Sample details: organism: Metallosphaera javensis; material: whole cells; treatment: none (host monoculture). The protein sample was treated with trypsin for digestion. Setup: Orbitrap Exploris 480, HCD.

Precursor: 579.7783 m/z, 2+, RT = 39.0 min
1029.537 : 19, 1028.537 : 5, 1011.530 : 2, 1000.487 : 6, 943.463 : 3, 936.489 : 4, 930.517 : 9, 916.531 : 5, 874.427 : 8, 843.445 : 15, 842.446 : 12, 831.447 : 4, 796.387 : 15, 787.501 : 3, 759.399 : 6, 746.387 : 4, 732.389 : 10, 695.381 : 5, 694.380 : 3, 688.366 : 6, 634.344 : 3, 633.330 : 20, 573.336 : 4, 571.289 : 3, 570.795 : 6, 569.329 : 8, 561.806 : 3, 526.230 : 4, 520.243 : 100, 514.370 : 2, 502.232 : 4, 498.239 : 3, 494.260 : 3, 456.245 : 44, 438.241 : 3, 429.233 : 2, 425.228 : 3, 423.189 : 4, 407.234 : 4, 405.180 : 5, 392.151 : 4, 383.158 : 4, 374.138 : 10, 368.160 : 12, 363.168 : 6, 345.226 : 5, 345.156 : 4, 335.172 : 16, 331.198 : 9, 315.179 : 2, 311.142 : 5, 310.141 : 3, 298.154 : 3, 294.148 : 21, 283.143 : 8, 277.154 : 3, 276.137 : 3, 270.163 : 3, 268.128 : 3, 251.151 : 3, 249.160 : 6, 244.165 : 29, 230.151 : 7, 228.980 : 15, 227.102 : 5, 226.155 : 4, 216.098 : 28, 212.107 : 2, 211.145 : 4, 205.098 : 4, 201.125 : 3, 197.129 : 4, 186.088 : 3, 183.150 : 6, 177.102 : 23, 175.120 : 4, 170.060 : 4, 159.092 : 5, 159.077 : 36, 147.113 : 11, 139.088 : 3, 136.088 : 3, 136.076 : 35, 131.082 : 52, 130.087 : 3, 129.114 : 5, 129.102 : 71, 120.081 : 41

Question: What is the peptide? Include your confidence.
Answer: SAGFYIPEM[+15.9949]K - 99%

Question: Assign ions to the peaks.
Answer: 147.113 y1, 294.148 y2, 423.189 y3, 520.243 y4, 633.330 y5, 796.387 y6, 943.463 y7, 1000.487 y8, 159.077 b2, 216.098 b3, 363.168 b4, 526.230 b5, 129.102 y1-18, 130.087 y1-17, 230.151 y2-64, 276.137 y2-18, 405.180 y3-18, 456.245 y4-64, 502.232 y4-18, 569.329 y5-64, 732.389 y6-64, 936.489 y8-64, 345.156 b4-18, 131.082 a2, 335.172 a4, 498.239 a5, 177.102 int. GF-28, 183.150 int. IP-28, 205.098 int. GF, 211.145 int. IP, 227.102 int. PE, 249.160 int. YI-28, 277.154 int. YI, 283.143 int. FY-28, 311.142 int. FY, 368.160 int. GFY, 374.138 int. PEM[+15.9949], 120.081 F immonium, 136.076 Y immonium

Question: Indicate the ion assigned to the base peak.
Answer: m/z 520.243 is assigned as y4, that is, the last 4 residues (PEMK), charge 1+.

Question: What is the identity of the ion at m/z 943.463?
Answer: The signal at m/z 943.463 corresponds to y7, namely the last 7 residues (FYIPEMK), charge 1+.

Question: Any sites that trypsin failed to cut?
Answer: None were missed.

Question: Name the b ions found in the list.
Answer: b2, b3, b4 and b5.